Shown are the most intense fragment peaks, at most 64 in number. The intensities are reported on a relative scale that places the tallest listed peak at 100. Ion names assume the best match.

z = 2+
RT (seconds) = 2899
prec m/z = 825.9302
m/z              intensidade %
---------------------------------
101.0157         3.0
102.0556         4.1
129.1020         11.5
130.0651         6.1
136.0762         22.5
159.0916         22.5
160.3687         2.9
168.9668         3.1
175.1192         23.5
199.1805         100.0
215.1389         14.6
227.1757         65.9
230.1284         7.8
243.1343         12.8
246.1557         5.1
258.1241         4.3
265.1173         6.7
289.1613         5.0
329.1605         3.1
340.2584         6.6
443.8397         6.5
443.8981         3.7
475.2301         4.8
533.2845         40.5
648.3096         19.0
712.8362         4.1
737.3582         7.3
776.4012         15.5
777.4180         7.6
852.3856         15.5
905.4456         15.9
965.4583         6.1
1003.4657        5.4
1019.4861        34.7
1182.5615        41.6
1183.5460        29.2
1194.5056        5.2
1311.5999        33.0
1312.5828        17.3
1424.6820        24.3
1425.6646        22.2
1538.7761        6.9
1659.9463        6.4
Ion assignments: 102.0556 [immonium E], 136.0762 [immonium Y], 159.0916 [immonium W], 175.1192 [y1], 199.1805 [a2], 215.1389 [LE-CO internal], 227.1757 [b2], 230.1284 [WA-CO internal], 243.1343 [LE internal], 246.1557 [y2], 258.1241 [WA internal], 340.2584 [b3], 533.2845 [y4], 648.3096 [y5], 712.8362 [y11++], 776.4012 [y6], 905.4456 [y7], 1019.4861 [y8], 1182.5615 [y9], 1311.5999 [y10], 1424.6820 [y11]
Suggested sequence: LILEYNEKDTWAR
Match confidence: confident, 99%
Mods: none
Formula: C75H115N19O23
Precursor error: +2.7 ppm
Matched intensity: 74%
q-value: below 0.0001
From protein: Transcription elongation factor GreA (greA, A0A0B7GV08)
Observed mass: 1649.846 Da

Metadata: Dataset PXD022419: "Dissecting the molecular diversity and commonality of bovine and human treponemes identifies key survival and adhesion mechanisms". Sample details: material: cell pellet. Proteins were digested with trypsin. Data were collected on Q Exactive.